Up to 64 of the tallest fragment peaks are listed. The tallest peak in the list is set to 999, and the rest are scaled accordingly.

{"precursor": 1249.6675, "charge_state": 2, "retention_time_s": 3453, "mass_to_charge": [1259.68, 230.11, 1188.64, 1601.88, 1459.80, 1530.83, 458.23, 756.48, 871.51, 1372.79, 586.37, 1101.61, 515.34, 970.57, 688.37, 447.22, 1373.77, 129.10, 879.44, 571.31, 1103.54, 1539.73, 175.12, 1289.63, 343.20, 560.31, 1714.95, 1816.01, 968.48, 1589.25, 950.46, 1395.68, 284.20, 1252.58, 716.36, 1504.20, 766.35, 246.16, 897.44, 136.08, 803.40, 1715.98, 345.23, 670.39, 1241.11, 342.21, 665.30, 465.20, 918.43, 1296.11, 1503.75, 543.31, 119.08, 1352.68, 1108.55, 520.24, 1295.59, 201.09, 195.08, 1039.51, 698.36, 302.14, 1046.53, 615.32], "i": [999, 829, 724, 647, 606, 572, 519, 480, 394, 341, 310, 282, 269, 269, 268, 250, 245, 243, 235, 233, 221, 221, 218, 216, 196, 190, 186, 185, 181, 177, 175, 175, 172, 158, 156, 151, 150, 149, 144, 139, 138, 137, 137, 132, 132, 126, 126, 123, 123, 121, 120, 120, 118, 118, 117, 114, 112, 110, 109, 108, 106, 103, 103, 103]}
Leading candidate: YTAEFATLAASLASMVDGLAGLVAR
Estimated probability: 0.90
Other possibilities: none found
Mods: none
Elemental formula: C111H180N28O35S
Mass error: +12.7 ppm
Explained intensity: 56%
Backbone bonds with an ion: 18 of 24
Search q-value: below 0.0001
Taxon: Nitratidesulfovibrio vulgaris
Stretches of unproven order: Y1-E4, F5-A6, G18-L19, G21-L22
Ions assigned: 136.08 (imm(Y)), 175.12 (y1+), 201.09 (int AE), 246.16 (y2+), 284.20 (int LVA), 345.23 (y3+), 465.20 (b4+), 515.34 (y5+), 586.37 (y6+), 665.30 (b6-H2O+), 756.48 (y8+), 766.35 (b7-H2O+), 871.51 (y9+), 879.44 (b8-H2O+), 897.44 (b8+), 950.46 (b9-H2O+), 968.48 (b9+), 970.57 (y10+), 1039.51 (b10+), 1101.61 (y11+), 1108.55 (b11-H2O+), 1188.64 (y12+), 1259.68 (y13+), 1372.79 (y14+), 1459.80 (y15+), 1530.83 (y16+), 1601.88 (y17+), 1714.95 (y18+), 1816.01 (y19+)
Another precursor seems to contribute: TQIDIVASESLSGTVYFEMGDTIWGKDDGALGADGK (3+), giving 230.11 (b2+), 343.20 (b3+), 447.22 (y5+), 458.23 (b4+), 560.31 (y6+), 571.31 (b5+), 688.37 (y8+), 918.43 (y10+), 1103.54 (y12+), 1503.75 (y15+)

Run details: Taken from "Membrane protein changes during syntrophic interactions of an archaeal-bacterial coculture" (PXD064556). The study's record names Nitratidesulfovibrio vulgaris str. Hildenborough and Methanococcus maripaludis S2. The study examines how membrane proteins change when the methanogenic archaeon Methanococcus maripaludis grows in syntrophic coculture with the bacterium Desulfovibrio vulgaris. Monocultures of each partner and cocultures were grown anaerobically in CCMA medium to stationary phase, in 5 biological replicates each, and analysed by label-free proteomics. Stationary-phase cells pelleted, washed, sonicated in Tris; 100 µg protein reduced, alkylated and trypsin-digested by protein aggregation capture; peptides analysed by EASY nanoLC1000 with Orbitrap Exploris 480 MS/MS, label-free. The peptides come from proteins digested with trypsin. Instrument = Orbitrap Exploris 480; fragmentation = HCD.